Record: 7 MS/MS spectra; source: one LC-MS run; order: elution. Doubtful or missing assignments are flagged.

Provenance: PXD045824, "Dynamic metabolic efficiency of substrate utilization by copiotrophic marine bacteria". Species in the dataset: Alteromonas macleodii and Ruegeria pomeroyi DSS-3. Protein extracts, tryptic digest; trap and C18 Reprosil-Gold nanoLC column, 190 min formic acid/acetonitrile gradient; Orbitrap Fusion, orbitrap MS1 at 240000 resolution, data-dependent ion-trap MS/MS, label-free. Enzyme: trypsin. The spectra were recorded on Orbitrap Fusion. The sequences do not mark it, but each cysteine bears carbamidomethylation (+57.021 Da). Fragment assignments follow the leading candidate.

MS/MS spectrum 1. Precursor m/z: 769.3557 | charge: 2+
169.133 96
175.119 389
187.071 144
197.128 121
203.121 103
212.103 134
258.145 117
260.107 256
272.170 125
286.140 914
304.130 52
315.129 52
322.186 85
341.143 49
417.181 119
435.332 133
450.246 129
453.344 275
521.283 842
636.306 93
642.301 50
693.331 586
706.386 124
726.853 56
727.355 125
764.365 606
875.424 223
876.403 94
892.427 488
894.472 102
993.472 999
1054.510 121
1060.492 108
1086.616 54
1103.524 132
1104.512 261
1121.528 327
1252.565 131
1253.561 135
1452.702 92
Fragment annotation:
175.119 y1 +R
322.186 y2 +F
450.246 y4 +GA
521.283 y5 +A
636.306 y6 +D
693.331 y7 +G
764.365 y8 +A
892.427 y9 +Q
993.472 y10 +T
1121.528 y11 +Q
1252.565 y12 +M
187.071 b2 +AD
286.140 b3 +V
417.181 b4 +M
1103.524 y11-H2O
1104.512 y11-NH3
258.145 a3
260.107 int MQ
315.129 int AGDA
1253.561 y12 isotope
Assignment: ADVMQTQAGDAGAFR [firm, 99%]
Modifications: none
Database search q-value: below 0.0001
Species: Ruegeria pomeroyi

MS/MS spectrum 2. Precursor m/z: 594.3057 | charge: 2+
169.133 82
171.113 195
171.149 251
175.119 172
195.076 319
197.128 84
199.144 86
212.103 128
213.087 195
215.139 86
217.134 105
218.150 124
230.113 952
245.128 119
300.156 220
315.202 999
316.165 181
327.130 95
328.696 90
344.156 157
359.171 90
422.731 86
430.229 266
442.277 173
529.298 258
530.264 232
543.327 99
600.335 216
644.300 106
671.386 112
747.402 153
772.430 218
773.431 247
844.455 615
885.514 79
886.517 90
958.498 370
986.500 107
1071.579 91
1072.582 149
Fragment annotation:
218.150 y2 +AK
315.202 y3 +P
430.229 y4 +D
529.298 y5 +V
600.335 y6 +A
747.402 y7 +F
844.455 y8 +P
422.731 y8 2+
958.498 y9 +N
230.113 b2 +TQ
344.156 b3 +N
212.103 b2-H2O
213.087 b2-NH3
327.130 b3-NH3
316.165 a3
217.134 int PF-CO
245.128 int PF
359.171 int NPF
530.264 int PFAVD
Assignment: TQNPFAVDPAK [firm, 99%]
Modifications: none
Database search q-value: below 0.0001
Species: Ruegeria pomeroyi
Probably mixed in: IGELTQTPGLR (2+), giving b2 171.113, y1 175.119, b3 300.156, y4 442.277, y5 543.327, y6 671.386, y7 772.430, y8 885.514, y10 1071.579

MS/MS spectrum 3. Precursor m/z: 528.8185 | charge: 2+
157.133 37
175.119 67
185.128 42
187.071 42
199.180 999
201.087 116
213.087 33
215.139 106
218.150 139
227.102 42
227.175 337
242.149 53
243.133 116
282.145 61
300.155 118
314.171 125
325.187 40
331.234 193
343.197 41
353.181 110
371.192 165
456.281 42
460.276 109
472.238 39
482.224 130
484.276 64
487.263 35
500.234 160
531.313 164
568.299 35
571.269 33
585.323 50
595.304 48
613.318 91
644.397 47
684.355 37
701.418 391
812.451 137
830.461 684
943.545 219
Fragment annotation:
218.150 y2 +AK
331.234 y3 +I
460.276 y4 +E
531.313 y5 +A
644.397 y6 +L
701.418 y7 +G
830.461 y8 +E
943.545 y9 +L
227.175 b2 +IL
812.451 y8-H2O
199.180 a2
157.133 int LA-CO
185.128 int LA
187.071 int EG
201.087 int AE
215.139 int LE-CO
242.149 int GLA
243.133 int LE
282.145 int LEG-H2O
300.155 int LEG
314.171 int LAE
371.192 int EGLA
Assignment: ILEGLAEIAK [firm, 99%]
Modifications: none
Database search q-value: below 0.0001
Species: Ruegeria pomeroyi

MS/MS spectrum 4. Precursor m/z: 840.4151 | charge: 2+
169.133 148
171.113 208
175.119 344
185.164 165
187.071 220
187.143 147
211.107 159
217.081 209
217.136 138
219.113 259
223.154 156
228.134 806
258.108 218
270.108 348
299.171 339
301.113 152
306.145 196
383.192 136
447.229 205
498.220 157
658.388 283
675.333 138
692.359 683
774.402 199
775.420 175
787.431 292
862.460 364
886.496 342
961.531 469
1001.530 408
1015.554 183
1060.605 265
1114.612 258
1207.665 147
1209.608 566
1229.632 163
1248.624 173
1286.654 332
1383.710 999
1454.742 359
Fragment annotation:
175.119 y1 +R
1209.608 y10
171.113 b2 +VA
299.171 b3 +Q
447.229 y7-NH3 2+
Assignment: VAQGDPAMFLNYPTR [good, 90%]
Modifications: none
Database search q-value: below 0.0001
Species: Ruegeria pomeroyi
Probably mixed in: SEGEAFVVSAATSQLGK (2+), giving b2 217.081, y9 862.460, y10 961.531, y11 1060.605, y12 1207.665

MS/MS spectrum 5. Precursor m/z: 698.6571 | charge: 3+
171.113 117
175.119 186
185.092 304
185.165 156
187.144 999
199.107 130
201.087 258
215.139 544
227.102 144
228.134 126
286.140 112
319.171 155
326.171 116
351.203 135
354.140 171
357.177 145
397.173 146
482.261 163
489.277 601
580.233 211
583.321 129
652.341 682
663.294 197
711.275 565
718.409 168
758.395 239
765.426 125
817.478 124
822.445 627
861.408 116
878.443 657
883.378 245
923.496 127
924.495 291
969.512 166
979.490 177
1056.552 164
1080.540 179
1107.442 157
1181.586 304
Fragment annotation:
175.119 y1 +R
319.171 y3 +SG
489.277 y5 +GL
652.341 y6 +Y
765.426 y7 +L
822.445 y8 +G
969.512 y9 +F
1056.552 y10 +S
354.140 b3 +HTD
580.233 b5 +PE
711.275 b6 +M
1107.442 b10-H2O
Assignment: HTDPEMPTESFGLYGLSGR [firm, 99%]
Modifications: none
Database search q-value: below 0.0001
Species: Ruegeria pomeroyi

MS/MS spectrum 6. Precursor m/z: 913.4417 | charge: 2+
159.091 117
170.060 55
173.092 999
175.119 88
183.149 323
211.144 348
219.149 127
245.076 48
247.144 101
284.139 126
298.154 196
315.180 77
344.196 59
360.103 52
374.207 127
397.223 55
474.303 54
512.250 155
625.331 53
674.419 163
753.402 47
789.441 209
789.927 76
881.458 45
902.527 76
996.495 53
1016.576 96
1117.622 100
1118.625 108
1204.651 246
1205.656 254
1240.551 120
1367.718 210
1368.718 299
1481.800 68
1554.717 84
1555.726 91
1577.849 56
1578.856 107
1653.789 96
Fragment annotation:
173.092 y2 +PG
315.180 b2 +WK
1554.717 b13
1653.789 b14 +V
298.154 b2-NH3
360.103 int DED
397.223 int PWL
512.250 int PWLD
625.331 int PWLDL
159.091 immonium W
1555.726 b13 isotope
Assignment: WKPWLDLGAQDEDVPG [tentative, 60%]
Probably mixed in: VFPLYSTNIDSITVVR (2+), giving y1 175.119, b2 247.144, b3 344.196, y4 474.303, y6 674.419, y7 789.441, y8 902.527, y9 1016.576, y10 1117.622, y11 1204.651, y12 1367.718, y14 1577.849

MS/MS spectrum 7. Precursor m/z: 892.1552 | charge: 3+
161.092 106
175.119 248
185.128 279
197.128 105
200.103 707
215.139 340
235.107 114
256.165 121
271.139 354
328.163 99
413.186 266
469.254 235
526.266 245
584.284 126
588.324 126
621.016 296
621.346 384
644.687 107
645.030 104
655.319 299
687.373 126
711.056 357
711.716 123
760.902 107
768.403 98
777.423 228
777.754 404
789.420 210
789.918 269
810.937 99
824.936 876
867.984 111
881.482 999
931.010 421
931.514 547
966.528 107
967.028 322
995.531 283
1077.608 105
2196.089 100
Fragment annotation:
161.092 y2 +AA
687.373 b13 2+
760.902 b14 2+ +F
789.420 b15 2+ +G
824.936 b16 2+ +A
881.482 b17 2+ +I
931.010 b18 2+ +V
966.528 b19 2+ +A
256.165 y3-H2O
271.139 int AQA
328.163 int QAQ
789.918 b15 2+ isotope
931.514 b18 2+ isotope
Assignment: KVLADLAVHEPEAFGAIVAQAQAALAA [good, 90%]
Modifications: none
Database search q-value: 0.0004
Species: Ruegeria pomeroyi
Probably mixed in: ELDGATVCIQTGTTTELNLADFFR (3+), giving y1 175.119, y3 469.254, y4 584.284, y5 655.319, y6 768.403, y8 995.531